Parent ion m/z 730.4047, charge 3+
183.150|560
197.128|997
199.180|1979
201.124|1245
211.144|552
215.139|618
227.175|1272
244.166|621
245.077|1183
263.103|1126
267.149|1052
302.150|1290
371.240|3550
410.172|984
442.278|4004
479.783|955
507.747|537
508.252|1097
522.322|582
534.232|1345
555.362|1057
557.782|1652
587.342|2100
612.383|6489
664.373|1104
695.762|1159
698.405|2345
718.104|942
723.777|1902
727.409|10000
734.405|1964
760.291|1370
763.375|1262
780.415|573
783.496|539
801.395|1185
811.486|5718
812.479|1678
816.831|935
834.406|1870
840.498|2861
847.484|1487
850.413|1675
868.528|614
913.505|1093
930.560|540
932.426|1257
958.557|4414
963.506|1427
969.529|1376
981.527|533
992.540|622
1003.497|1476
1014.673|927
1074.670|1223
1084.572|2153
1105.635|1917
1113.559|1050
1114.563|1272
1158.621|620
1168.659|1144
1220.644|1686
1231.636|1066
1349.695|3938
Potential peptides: {"LMRPSIIFFDEIDGLAPVR": "very high"}
Modifications: none
Chemical formula: C101H161N25O27S
Precursor mass error: +9.5 ppm
Protein match: ATPase family AAA domain-containing protein 2B (ATAD2B, Q9ULI0)
Position in protein: 496-514
Species: Homo sapiens
Interpreted peaks: 197.13 is PV internal, 199.18 is II-28 internal, 201.12 is b3(2+), 227.18 is II internal, 245.08 is DE internal, 263.10 is FD internal, 371.24 is y3, 410.17 is FFD internal, 442.28 is y4, 479.78 is b8(2+), 555.36 is y5, 612.38 is y6, 698.41 is b6, 727.41 is y7, 783.50 is a7, 811.49 is b7, 840.50 is y8, 930.56 is a8, 958.56 is b8, 969.53 is y9, 1084.57 is y10, 1105.64 is b9, 1220.64 is b10, 1231.64 is y11, 1349.70 is b11

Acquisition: Derived from Homo sapiens. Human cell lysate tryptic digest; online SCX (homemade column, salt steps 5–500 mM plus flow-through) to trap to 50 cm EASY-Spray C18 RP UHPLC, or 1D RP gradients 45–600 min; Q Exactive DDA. Experimental condition: run type: fraction series; material: cell lysate tryptic digest; method: 2D SCX-RP UHPLC-MS/MS, long gradients; fraction: SCX 500 mM salt step. Spectra were acquired by HCD fragmentation.